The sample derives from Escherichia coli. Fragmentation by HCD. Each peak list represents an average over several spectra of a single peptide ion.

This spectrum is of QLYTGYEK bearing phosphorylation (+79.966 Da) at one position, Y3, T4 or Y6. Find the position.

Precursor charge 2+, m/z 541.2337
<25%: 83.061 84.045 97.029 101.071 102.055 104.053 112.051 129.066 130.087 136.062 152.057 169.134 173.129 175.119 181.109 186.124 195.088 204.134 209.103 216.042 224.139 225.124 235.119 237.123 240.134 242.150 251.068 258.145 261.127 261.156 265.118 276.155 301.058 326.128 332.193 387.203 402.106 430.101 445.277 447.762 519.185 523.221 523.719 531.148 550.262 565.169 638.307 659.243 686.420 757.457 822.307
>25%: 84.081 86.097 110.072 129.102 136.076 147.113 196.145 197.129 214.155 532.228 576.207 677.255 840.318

It is on Y6, making the peptide QLYTGY(+79.97)EK. What is seen for y3 at 519.185 and y4 at 576.207 fits Y6 and does not fit T4. Checked against y3 at 519.185, y4 at 576.207 and y5 at 677.255: Y6 fits, no fit for Y3.

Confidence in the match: almost certain, 99%
Annotation: {"136.076": "imm(Y)", "129.102": "y1-H2O", "677.255": "y5", "576.207": "y4", "84.081": "imm(K-NH3)", "214.155": "a2", "86.097": "imm(L/I)", "840.318": "y6", "532.228": "precursor-H2O++", "147.113": "y1", "224.139": "b2-H2O", "130.087": "y1-NH3", "84.045": "imm(E-H2O)", "242.150": "b2", "101.071": "a1", "258.145": "y2-H2O", "402.106": "internal TGY(+79.97)", "237.123": "internal YT-CO", "519.185": "y3", "822.307": "y6-H2O", "430.101": "internal GY(+79.97)E", "102.055": "imm(E)", "265.118": "internal YT", "301.058": "internal GY(+79.97)", "531.148": "internal TGY(+79.97)E", "276.155": "y2", "387.203": "b3-H2O", "216.042": "imm(Y(ph))", "225.124": "b2-NH3", "565.169": "internal YTGY(+79.97)", "659.243": "y5-H2O"}